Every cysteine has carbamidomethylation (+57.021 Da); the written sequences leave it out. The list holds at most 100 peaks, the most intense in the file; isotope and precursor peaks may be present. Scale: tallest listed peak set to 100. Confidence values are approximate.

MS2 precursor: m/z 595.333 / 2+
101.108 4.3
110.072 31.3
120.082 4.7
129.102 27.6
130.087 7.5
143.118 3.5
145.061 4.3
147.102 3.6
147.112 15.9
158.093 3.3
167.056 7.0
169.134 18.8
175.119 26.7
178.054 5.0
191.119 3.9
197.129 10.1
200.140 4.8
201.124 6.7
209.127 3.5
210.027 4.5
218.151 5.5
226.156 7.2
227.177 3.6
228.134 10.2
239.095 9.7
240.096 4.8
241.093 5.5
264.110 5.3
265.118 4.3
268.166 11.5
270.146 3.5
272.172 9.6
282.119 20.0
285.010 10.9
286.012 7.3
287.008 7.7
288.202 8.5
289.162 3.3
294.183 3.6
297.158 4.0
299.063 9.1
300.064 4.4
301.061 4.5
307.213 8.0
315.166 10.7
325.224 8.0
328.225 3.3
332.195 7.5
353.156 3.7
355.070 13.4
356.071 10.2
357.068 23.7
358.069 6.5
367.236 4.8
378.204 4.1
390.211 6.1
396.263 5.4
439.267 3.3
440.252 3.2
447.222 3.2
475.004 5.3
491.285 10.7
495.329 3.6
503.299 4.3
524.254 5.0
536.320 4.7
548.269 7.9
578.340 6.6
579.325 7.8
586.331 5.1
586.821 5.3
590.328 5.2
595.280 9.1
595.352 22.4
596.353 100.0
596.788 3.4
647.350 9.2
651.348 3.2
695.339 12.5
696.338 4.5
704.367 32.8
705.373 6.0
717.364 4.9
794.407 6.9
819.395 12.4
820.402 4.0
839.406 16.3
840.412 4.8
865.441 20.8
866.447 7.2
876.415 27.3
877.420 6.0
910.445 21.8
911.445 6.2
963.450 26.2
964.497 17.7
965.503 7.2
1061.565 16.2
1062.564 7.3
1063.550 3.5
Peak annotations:
| m/z | ion |
|---|---|
| 147.112 | y1 |
| 218.151 | y2 |
| 332.195 | y3 |
| 447.222 | y4 |
| 548.269 | y5 |
| 695.339 | y6 |
| 794.407 | y7 |
| 865.441 | y8 |
| 964.497 | y9 |
| 1061.565 | y10 |
| 226.156 | b2 |
| 325.224 | b3 |
| 396.263 | b4 |
| 495.329 | b5 |
| 129.102 | y1-H2O |
| 130.087 | y1-NH3 |
| 200.140 | y2-H2O |
| 201.124 | y2-NH3 |
| 315.166 | y3-NH3 |
| 209.127 | b2-NH3 |
| 307.213 | b3-H2O |
| 101.108 | a1 |
| 586.331 | precursor-H2O^2+ |
| 586.821 | precursor-NH3^2+ |
| 268.166 | int. PVA |
| 367.236 | int. PVAV |
| 120.082 | Imm-F |
| 696.338 | y6 iso1 |
| 866.447 | y8 iso1 |
| 965.503 | y9 iso1 |
| 1062.564 | y10 iso1 |
Top candidate: KPVAVFTDNAK
Confidence: very high
Chemical formula: C54H88N14O16 | Theoretical neutral mass: 1188.6503 Da | Explained intensity: 28% | Source protein: TRAF3-interacting protein 1 (CHLRE_11g467739v5, A8JBY2) | Species: Chlamydomonas reinhardtii | Cleavage: one end was not made by the enzyme | Order taken from the database: none

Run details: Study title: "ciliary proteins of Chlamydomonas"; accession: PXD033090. Sample organism: Chlamydomonas reinhardtii. Experimental condition: strain: 21gr (CC-1690, mt+); genotype: wild type; material: cilia. Digestion protease: trypsin. Instrument: Q Exactive HF; fragmentation: HCD.